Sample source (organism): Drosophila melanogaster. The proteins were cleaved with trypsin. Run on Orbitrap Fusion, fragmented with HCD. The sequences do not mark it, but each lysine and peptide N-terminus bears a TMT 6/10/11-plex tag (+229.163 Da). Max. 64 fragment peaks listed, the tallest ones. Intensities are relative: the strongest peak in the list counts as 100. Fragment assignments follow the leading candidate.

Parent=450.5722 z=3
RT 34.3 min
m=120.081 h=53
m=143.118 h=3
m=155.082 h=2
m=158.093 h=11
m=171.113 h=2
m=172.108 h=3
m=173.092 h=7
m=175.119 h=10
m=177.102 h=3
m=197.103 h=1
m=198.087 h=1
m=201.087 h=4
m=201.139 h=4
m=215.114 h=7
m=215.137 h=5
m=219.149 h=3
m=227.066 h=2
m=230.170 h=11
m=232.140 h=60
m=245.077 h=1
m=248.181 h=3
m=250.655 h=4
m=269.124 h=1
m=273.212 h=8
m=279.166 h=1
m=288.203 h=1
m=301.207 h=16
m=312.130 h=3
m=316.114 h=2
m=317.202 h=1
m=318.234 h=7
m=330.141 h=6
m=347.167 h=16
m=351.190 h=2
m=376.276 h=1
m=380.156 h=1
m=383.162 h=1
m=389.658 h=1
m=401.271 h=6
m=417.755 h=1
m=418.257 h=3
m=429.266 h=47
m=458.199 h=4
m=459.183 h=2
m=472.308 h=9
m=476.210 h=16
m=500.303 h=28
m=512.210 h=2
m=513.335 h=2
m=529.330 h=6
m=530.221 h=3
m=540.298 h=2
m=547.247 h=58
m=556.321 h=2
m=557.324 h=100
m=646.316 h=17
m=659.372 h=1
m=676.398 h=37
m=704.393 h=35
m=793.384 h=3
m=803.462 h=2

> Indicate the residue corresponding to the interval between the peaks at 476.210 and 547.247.
That is a gap of 71.037, so it matches alanine (A) (residue mass 71.037).

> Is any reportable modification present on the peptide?
The answer is no.

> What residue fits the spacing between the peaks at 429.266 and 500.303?
The residue matching the gap of 71.037 is alanine (A), residue mass 71.037.

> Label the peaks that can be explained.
{"175.12": "y1 +R", "232.14": "y2 +G", "347.17": "y3 +D", "476.21": "y4 +E", "547.25": "y5 +A", "646.32": "y6 +V", "793.38": "y7 +F", "301.21": "b1 +A", "429.27": "b2 +Q", "500.30": "b3 +A", "557.32": "b4 +G", "704.39": "b5 +F", "803.46": "b6 +V", "158.09": "y1-NH3", "215.11": "y2-NH3", "330.14": "y3-NH3", "458.20": "y4-H2O", "459.18": "y4-NH3", "530.22": "y5-NH3", "540.30": "b4-NH3", "273.21": "a1", "401.27": "a2", "472.31": "a3", "529.33": "a4", "676.40": "a5", "143.12": "VA-CO internal", "171.11": "VA internal", "173.09": "AE-CO internal", "201.09": "AE internal", "227.07": "ED-H2O internal", "245.08": "ED internal", "316.11": "AED internal", "120.08": "Imm-F", "230.17": "whole tag"}

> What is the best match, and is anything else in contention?
AQAGFVAEDGR (prob. 0.99)

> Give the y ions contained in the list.
y1, y2, y3, y4, y5, y6 and y7.